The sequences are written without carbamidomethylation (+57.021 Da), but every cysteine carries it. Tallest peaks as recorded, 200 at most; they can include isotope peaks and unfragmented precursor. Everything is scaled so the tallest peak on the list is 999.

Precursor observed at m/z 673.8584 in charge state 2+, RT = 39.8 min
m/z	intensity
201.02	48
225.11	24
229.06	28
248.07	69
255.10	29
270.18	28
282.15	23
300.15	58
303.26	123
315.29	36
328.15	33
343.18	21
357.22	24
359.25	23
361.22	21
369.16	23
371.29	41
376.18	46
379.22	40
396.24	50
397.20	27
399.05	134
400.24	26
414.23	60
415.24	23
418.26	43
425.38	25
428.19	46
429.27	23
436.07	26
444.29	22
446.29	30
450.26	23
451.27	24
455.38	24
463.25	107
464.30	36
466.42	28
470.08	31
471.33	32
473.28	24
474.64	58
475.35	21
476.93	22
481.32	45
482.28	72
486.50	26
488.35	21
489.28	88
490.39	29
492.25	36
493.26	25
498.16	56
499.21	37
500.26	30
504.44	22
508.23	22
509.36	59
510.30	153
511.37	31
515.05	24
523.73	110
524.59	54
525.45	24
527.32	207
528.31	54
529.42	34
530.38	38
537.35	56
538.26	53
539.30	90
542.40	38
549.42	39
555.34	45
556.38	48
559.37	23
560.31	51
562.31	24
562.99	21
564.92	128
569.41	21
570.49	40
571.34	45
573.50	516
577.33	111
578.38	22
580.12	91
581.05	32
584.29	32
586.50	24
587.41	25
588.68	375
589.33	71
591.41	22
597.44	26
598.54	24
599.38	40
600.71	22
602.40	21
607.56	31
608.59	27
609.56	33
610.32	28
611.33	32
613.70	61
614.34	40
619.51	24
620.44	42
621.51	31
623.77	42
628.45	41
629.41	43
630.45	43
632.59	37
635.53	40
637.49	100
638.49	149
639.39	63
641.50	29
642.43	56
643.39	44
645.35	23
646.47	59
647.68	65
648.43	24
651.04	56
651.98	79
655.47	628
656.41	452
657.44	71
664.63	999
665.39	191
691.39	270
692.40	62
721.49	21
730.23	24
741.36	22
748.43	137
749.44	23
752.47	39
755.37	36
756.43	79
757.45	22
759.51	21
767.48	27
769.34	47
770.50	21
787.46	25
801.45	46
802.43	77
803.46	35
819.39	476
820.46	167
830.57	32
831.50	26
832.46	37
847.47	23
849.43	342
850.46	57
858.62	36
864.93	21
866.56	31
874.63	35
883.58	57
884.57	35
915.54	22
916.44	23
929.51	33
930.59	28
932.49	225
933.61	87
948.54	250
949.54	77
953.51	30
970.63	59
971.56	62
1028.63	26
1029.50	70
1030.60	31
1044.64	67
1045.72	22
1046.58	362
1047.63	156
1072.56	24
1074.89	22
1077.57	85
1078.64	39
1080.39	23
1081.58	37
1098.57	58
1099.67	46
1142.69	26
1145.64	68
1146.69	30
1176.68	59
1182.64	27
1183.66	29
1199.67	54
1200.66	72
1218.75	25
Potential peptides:
* AVVEVTCVADRK (very high, 99%)
Modifications: only the fixed ones
Calculated monoisotopic mass: 1345.7024 Da
Mass error: -0.1 ppm
Cleavages seen: 11 of 11
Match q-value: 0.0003
Order taken from the database: none
Ion assignments: 303.26 [y2]; 418.26 [y3]; 489.28 [y4]; 748.43 [y6]; 849.43 [y7]; 948.54 [y8]; 1077.57 [y9]; 539.30 [y9²⁺]; 1176.68 [y10]; 588.68 [y10²⁺]; 638.49 [y11²⁺]; 270.18 [b3]; 599.38 [b6]; 759.51 [b7]; 929.51 [b9]; 1044.64 [b10]; 1200.66 [b11]; 741.36 [b7-H2O]; 1182.64 [b11-H2O]; 1183.66 [b11-NH3]; 371.29 [a4]; 664.63 [prec-H2O²⁺]; 490.39 [y4 iso1]; 749.44 [y6 iso1]; 850.46 [y7 iso1]; 949.54 [y8 iso1]; 1045.72 [b10 iso1]; 1078.64 [y9 iso1]

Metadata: The sample was obtained from Bacillus subtilis subsp. subtilis str. 168. Sample conditions: strain: 168 trp+; material: cells; extract: trypsin digest; method: LTQ Orbitrap Elite, CID. The peptides result from digestion with trypsin. Fragmented by CID. Fragment m/z values are accurate only to about 0.5.